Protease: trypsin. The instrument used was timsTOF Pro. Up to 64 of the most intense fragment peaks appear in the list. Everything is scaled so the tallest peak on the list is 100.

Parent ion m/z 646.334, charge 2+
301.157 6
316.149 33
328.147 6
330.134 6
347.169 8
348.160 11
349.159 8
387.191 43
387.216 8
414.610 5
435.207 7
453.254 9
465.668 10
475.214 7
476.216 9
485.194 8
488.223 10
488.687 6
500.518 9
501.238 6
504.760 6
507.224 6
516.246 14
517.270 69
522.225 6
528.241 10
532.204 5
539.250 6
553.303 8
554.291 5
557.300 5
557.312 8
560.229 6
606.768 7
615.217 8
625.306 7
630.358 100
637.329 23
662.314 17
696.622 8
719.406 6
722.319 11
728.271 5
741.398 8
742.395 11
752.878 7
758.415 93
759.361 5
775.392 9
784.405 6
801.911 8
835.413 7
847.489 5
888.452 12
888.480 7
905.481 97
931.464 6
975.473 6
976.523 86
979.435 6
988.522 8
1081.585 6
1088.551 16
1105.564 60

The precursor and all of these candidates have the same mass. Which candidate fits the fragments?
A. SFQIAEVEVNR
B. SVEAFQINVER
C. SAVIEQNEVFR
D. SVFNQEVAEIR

(B)

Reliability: high, 99%
Peaks accounted for: y5 at 630.358 | y7 at 905.481 | y6 at 758.415 | y8 at 976.523 | y4 at 517.270 | y9 at 1105.564 | b4 at 387.191 | b3 at 316.149 | prec-H2O²⁺ at 637.329 | b6 at 662.314 | y9-NH3 at 1088.551 | b5-H2O at 516.246 | y7-NH3 at 888.452 | internal-EAFQ at 476.216 | b7 at 775.392 | y7²⁺ at 453.254 | internal-AFQ at 347.169 | b9 at 988.522 | y6-NH3 at 741.398